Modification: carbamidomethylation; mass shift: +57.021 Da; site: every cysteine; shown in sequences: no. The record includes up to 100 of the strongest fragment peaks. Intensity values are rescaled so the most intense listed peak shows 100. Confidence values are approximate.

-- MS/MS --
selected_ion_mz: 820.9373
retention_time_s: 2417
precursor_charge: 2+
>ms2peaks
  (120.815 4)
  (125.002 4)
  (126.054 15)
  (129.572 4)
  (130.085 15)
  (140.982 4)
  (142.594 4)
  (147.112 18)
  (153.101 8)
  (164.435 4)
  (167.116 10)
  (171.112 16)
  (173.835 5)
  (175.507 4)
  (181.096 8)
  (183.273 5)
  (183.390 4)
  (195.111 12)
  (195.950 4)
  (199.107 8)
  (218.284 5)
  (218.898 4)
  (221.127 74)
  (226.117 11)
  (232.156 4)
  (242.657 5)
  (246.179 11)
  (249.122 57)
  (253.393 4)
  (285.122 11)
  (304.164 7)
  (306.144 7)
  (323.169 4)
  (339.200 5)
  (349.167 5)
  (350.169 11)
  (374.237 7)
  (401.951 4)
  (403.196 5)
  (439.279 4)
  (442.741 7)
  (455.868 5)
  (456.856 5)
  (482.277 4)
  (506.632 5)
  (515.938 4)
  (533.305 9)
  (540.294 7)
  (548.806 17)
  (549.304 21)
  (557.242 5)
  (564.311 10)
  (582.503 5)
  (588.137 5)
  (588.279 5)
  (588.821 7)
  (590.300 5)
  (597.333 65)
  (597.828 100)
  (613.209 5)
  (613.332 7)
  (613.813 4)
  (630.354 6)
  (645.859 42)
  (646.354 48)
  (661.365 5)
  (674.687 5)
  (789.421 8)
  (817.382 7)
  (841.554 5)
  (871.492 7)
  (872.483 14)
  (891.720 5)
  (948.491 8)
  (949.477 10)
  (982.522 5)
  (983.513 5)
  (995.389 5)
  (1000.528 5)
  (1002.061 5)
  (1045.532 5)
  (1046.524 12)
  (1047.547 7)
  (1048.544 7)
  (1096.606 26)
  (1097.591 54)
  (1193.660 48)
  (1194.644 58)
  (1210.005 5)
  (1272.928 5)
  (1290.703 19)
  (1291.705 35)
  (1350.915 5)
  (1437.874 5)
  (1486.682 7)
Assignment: TFTPPPQLQ[+0.9840]QQQVK [strong]
Modified residues: deamidation on Q9
Formula: C74H117N19O23
Calculated mass: 1639.8570 Da
Protein: Small proline-rich protein 3 (SPRR3, Q9UBC9)
Organism: Homo sapiens
Precursor neutral mass: 1639.860 Da
Residues the ladder does not order: T1-F2, L8-Q9
Peak labels:
| m/z | ion |
|---|---|
| 147.112 | y1 |
| 246.179 | y2 |
| 374.237 | y3 |
| 630.354 | y5 |
| 872.483 | y7 |
| 1000.528 | y8 |
| 1097.591 | y9 |
| 549.304 | y9(2+) |
| 1194.644 | y10 |
| 597.828 | y10(2+) |
| 1291.705 | y11 |
| 646.354 | y11(2+) |
| 249.122 | b2 |
| 350.169 | b3 |
| 130.085 | y1-17 |
| 613.332 | y5-17 |
| 983.513 | y8-17 |
| 221.127 | a2 |
| 167.116 | internal-PP-28 |
| 171.112 | internal-TP-28 |
| 181.096 | internal-TP-18 |
| 195.111 | internal-PP |
| 199.107 | internal-TP |
| 226.117 | internal-PQ |
| 323.169 | internal-PPQ |
| 339.200 | internal-PQL |
| 533.305 | internal-PPPQL |

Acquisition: The sample was obtained from Homo sapiens. Sample details: clinical group: histologically normal; time: adult; material: esophagus; extract: basic reversed-phase peptide fractionation; method: basic reversed-phase fractionation, LTQ Orbitrap Elite; fraction: 09. Fragmentation = HCD.